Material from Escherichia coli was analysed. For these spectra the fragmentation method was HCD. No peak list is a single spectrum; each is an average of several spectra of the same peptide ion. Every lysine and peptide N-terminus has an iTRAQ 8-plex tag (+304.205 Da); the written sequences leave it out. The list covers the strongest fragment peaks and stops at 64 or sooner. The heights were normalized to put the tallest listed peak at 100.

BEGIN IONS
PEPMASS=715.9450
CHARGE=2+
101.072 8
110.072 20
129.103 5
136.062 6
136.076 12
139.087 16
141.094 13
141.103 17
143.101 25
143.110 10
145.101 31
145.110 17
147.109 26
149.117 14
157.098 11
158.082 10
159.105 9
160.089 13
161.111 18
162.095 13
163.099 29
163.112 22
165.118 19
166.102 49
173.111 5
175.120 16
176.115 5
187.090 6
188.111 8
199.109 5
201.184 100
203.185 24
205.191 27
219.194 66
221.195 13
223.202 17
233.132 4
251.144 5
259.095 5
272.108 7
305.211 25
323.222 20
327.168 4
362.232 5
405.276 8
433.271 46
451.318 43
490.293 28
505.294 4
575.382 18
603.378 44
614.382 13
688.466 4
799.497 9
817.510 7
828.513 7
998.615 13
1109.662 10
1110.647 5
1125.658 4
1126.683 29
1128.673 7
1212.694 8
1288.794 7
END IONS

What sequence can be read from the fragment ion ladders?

For precursor m/z 715.9450 and charge 2+: neutral mass 1429.875 Da.

y series (read from the C-terminus; start 19.018, water plus a proton):
y1 451.318: +432.300 = K(+304.21)
y2 614.382: +163.064 = Y
y4 828.513: +214.131 = a gap that could be L/I + T
y6 998.615: +170.102 = a gap that could be A + V, or G + L/I
Between the last y ion and the whole peptide (MH+): 432.27 = Q with the terminal +304.21

The b series is read from the N-terminus and starts from a proton (1.007):
b1 433.271: +432.264 = Q with the terminal +304.21
b2 490.293: +57.022 = G
b3 603.378: +113.085 = L/I
b5 817.510: +214.132 = a gap that could be L/I + T
Delta mass, final b ion to full peptide (MH+ minus water): 595.36 = a gap that could be K(+304.21) + Y

The steps fix QGL[214.132 Da]YK, where a mass stands for residues that they leave open. L is written for L/I.

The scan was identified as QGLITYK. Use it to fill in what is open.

IT weighs 214.132, for the gap of 214.132.
Its calculated mass is 1429.875 Da, and the precursor gives 1429.875.

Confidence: high
Labelled peaks: 101.072 imm Q; 136.076 imm Y; 305.211 cleaved tag; 405.276 a1; 433.271 b1; 451.318 y1; 490.293 b2; 575.382 a3; 603.378 b3; 614.382 y2; 799.497 b5-H2O; 817.510 b5; 828.513 y4; 998.615 y6